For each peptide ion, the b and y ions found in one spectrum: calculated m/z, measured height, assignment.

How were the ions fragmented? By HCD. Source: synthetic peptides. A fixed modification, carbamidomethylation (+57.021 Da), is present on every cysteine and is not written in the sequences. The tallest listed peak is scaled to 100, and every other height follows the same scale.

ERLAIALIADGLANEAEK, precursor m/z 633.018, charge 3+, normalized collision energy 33
peak 147.113 I=4 (y1)
peak 276.155 I=4 (y2)
peak 327.700 I=6 (b6²⁺)
peak 347.193 I=7 (y3)
peak 384.242 I=8 (b7²⁺)
peak 440.784 I=4 (b8²⁺)
peak 470.272 I=3 (b4)
peak 476.235 I=5 (y4)
peak 583.356 I=8 (b5)
peak 590.278 I=15 (y5)
peak 654.393 I=48 (b6)
peak 661.315 I=36 (y6)
peak 767.477 I=100 (b7)
peak 774.399 I=7 (y7)
peak 831.421 I=25 (y8)
peak 880.561 I=16 (b8)
peak 946.448 I=27 (y9)
peak 951.599 I=3 (b9)
peak 1017.485 I=24 (y10)
peak 1066.625 I=2 (b10)
peak 1123.647 I=10 (b11)
peak 1130.569 I=3 (y11)

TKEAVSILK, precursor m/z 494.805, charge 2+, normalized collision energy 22
peak 147.113 I=8 (y1)
peak 230.150 I=38 (b2)
peak 260.197 I=4 (y2)
peak 359.193 I=10 (b3)
peak 430.230 I=3 (b4)
peak 444.282 I=14 (y8²⁺)
peak 460.313 I=7 (y4)
peak 529.298 I=4 (b5)
peak 559.381 I=5 (y5)
peak 630.419 I=19 (y6)
peak 729.414 I=4 (b7)
peak 759.461 I=100 (y7)
peak 842.498 I=7 (b8)

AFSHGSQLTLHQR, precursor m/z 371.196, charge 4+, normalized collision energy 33
peak 175.119 I=32 (y1)
peak 219.113 I=3 (b2)
peak 220.622 I=40 (y3²⁺)
peak 277.164 I=10 (y4²⁺)
peak 303.178 I=42 (y2)
peak 327.688 I=8 (y5²⁺)
peak 384.230 I=3 (y6²⁺)
peak 392.879 I=14 (y10³⁺)
peak 421.890 I=4 (y11³⁺)
peak 440.236 I=100 (y3)
peak 491.775 I=2 (y8²⁺)
peak 520.286 I=10 (y9²⁺)
peak 553.320 I=63 (y4)
peak 588.815 I=6 (y10²⁺)
peak 654.368 I=64 (y5)
peak 715.316 I=1 (b7)
peak 767.452 I=17 (y6)
peak 895.511 I=2 (y7)
peak 982.543 I=2 (y8)
peak 1039.564 I=6 (y9)

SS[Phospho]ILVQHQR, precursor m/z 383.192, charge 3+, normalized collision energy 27
peak 175.119 I=15 (y1)
peak 220.622 I=10 (y3²⁺)
peak 255.038 I=6 (b2)
peak 284.651 I=12 (y4²⁺)
peak 303.178 I=29 (y2)
peak 334.185 I=54 (y5²⁺)
peak 390.727 I=100 (y6²⁺)
peak 440.236 I=60 (y3)
peak 447.269 I=8 (y7²⁺)
peak 568.295 I=87 (y4)
peak 667.363 I=63 (y5)
peak 780.448 I=18 (y6)

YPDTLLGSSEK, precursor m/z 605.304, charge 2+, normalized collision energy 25
peak 147.113 I=4 (y1)
peak 261.123 I=12 (b2)
peak 276.155 I=1 (y2)
peak 363.187 I=2 (y3)
peak 376.150 I=6 (b3)
peak 450.219 I=2 (y4)
peak 477.198 I=4 (b4)
peak 507.241 I=18 (y5)
peak 523.772 I=100 (y10²⁺)
peak 590.282 I=5 (b5)
peak 620.325 I=16 (y6)
peak 703.366 I=4 (b6)
peak 733.409 I=7 (y7)
peak 834.457 I=7 (y8)
peak 949.484 I=18 (y9)
peak 1046.536 I=11 (y10)
peak 1063.494 I=1 (b10)

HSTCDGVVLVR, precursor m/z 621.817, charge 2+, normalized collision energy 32
peak 175.119 I=22 (y1)
peak 225.098 I=75 (b2)
peak 274.187 I=4 (y2)
peak 326.146 I=3 (b3)
peak 387.271 I=7 (y3)
peak 459.247 I=2 (y8²⁺)
peak 486.177 I=1 (b4)
peak 486.340 I=8 (y4)
peak 585.408 I=3 (y5)
peak 601.203 I=10 (b5)
peak 642.430 I=48 (y6)
peak 757.293 I=6 (b7)
peak 757.457 I=13 (y7)
peak 856.362 I=7 (b8)
peak 917.487 I=31 (y8)
peak 969.446 I=5 (b9)
peak 1018.535 I=84 (y9)
peak 1068.514 I=3 (b10)
peak 1105.567 I=100 (y10)

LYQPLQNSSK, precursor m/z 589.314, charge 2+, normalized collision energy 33
peak 147.113 I=3 (y1)
peak 234.145 I=3 (y2)
peak 277.155 I=16 (b2)
peak 321.177 I=5 (y3)
peak 387.211 I=6 (y7²⁺)
peak 405.213 I=6 (b3)
peak 435.220 I=15 (y4)
peak 563.278 I=14 (y5)
peak 676.362 I=10 (y6)
peak 773.415 I=100 (y7)
peak 901.474 I=6 (y8)
peak 1064.537 I=2 (y9)